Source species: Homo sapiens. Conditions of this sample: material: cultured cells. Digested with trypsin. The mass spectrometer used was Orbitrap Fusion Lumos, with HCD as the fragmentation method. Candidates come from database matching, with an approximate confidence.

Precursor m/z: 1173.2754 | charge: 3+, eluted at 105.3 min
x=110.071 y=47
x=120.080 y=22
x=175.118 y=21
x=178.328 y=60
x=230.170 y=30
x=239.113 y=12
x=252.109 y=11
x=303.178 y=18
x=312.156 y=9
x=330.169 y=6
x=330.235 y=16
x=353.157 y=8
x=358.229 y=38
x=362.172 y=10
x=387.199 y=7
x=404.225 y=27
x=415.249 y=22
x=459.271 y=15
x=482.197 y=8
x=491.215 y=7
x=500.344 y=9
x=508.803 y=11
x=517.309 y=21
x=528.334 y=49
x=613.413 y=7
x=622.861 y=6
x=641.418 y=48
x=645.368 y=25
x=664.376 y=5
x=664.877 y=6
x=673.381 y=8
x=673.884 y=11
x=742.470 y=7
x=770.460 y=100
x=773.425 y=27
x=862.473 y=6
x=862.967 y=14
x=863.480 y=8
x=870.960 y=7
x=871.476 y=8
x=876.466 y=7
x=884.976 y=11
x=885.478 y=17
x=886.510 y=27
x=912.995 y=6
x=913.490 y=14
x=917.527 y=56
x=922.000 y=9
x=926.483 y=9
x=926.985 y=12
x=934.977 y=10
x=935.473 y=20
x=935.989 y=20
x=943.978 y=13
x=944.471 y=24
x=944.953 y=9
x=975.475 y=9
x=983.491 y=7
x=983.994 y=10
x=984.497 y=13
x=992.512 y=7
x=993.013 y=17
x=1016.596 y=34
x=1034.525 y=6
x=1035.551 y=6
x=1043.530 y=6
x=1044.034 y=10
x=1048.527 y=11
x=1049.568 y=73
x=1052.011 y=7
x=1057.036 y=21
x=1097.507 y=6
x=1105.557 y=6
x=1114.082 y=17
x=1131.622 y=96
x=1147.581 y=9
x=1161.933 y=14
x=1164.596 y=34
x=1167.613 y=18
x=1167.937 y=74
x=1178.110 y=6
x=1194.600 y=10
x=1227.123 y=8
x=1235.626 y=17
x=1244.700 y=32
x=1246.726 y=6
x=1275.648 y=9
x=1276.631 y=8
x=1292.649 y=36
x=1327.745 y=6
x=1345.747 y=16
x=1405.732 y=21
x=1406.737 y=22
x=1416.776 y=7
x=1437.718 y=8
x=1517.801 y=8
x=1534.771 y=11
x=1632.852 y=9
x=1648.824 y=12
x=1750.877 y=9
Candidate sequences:
1. (tmt)-QGLLEFVDITATNHTNEIQDYLQQLTGAR 99%
Formula: C151[13C]4H246N41[15N]O51; Precursor mass error: -0.2 ppm; Bond coverage: 26 of 28; From protein: Glutaredoxin-1 (GLRX, P35754); Protein positions: 40-68; Residues the ladder does not order: T12-N13, G27-A28
Peak labels:
175.118 → y(1)
303.178 → y(3)
404.225 → y(4)
517.309 → y(5)
645.368 → y(6)
773.425 → y(7)
886.510 → y(8)
1049.568 → y(9)
1164.596 → y(10)
1292.649 → y(11)
1405.732 → y(12)
1534.771 → y(13)
1648.824 → y(14)
943.978 → y(16)^2
358.229 → b(1)
415.249 → b(2)
528.334 → b(3)
641.418 → b(4)
770.460 → b(5)
917.527 → b(6)
1016.596 → b(7)
1131.622 → b(8)
1244.700 → b(9)
1345.747 → b(10)
1416.776 → b(11)
884.976 → b(14)^2
992.512 → b(16)^2
1057.036 → b(17)^2
387.199 → y(4)-17
1147.581 → y(10)-17
1275.648 → y(11)-17
934.977 → y(16)-18^2
1327.745 → b(10)-18
876.466 → b(14)-17^2
926.483 → b(15)-18^2
926.985 → b(15)-17^2
983.994 → b(16)-17^2
1048.527 → b(17)-17^2
330.235 → a(1)
500.344 → a(3)
1167.613 → parent-17^3
239.113 → int HT
252.109 → int NH
353.157 → int TNH
362.172 → int FVD
482.197 → int HTNE
491.215 → int EFVD
110.071 → imm(H)
120.080 → imm(F)
230.170 → tag ion
885.478 → b(14)^2 M+1
935.473 → y(16)-18^2 M+1
944.471 → y(16)^2 M+1
984.497 → b(16)-17^2 M+1
1406.737 → y(12) M+1